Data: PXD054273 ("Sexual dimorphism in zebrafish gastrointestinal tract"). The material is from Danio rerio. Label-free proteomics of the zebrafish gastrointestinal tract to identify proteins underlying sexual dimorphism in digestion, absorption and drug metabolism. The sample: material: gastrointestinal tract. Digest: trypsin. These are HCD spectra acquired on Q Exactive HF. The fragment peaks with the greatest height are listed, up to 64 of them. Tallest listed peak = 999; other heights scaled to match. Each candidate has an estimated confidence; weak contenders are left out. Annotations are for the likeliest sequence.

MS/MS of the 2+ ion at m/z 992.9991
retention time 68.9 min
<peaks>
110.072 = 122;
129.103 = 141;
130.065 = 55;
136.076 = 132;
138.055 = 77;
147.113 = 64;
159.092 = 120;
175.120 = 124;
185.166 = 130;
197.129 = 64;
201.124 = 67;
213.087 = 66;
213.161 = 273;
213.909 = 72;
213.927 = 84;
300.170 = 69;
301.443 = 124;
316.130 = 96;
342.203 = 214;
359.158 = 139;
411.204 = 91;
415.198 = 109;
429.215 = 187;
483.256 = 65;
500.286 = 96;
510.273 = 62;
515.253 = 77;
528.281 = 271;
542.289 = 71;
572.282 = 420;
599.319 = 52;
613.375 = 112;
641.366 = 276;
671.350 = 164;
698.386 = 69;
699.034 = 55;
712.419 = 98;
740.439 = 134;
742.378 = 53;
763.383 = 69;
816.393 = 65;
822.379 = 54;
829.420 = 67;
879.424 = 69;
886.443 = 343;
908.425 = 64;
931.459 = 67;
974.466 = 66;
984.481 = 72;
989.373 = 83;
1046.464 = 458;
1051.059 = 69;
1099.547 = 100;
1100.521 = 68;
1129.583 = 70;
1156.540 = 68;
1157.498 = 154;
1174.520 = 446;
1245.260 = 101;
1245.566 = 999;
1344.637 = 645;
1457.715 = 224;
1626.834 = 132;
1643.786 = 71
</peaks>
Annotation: 359.16 (y4), 515.25 (y5), 572.28 (y6), 671.35 (y7), 742.38 (y8), 829.42 (y9), 886.44 (y10), 1046.46 (y11), 1174.52 (y12), 1245.57 (y13), 1344.64 (y14), 1457.72 (y15), 1643.79 (y16), 213.16 (b2), 342.20 (b3), 528.28 (b4), 641.37 (b5), 740.44 (b6), 1099.55 (b9), 1626.83 (b15), 1157.50 (y12-NH3), 510.27 (b4-H2O), 185.17 (a2), 500.29 (a4), 613.38 (a5), 984.48 (p-NH3^2), 213.09 (internal PD), 300.17 (internal WL), 316.13 (internal EW), 411.20 (internal EWL-H2O), 415.20 (internal VEW), 429.22 (internal EWL), 159.09 (imm W)
Proposed sequence: LVEWLVAQC(+57.02)GSAVGRPDAG
Posterior probability: 99%
Molecular formula: C86H137N25O27S
Monoisotopic mass: 1983.9836 Da
Precursor error: +0.0 ppm
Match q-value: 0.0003
Protein: Transgelin (tagln, A0A8M9QHD6)
Position in protein: 37-55
Organism: Danio rerio
Neutral mass: 1983.984 Da
Cleavage: one end was not made by the enzyme
Order not shown by the fragments: L1-V2, P16-G19